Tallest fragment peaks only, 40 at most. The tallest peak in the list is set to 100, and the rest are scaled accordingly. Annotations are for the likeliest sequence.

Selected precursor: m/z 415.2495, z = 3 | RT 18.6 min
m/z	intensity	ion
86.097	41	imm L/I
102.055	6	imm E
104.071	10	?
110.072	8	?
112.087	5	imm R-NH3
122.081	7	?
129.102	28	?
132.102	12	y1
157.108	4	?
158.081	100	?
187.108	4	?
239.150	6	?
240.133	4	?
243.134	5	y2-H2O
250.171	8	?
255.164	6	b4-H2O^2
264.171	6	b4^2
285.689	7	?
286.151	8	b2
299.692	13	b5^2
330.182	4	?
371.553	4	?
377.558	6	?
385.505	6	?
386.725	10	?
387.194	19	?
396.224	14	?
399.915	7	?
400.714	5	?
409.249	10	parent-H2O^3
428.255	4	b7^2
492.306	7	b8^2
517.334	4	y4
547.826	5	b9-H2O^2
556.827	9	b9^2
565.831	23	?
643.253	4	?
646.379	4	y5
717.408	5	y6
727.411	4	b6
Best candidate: REKLAEKKEL
Match probability: 0.99
Monoisotopic mass: 1242.7296 Da; Share of listed intensity explained: 35%; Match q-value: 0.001; Source protein: NF-kappa-B essential modulator (IKBKG, Q9Y6K9); Position in protein: 319-328; Protein's organism: Homo sapiens; Order not fixed by the main ion series: R1-E2, K3-L4

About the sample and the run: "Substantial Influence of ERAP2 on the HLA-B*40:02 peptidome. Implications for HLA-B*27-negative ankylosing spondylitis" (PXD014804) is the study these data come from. This sample is of Homo sapiens origin. Sample conditions: strain: HMy2.C1R transfected with HLA-B*40:02; material: B lymphoblastoid cells; extract: HLA class I-bound peptides (W6/32 immunoaffinity, acid elution). The peptides were not produced by a protease digestion step. The measurements used Q Exactive as the mass spectrometer and HCD for fragmentation.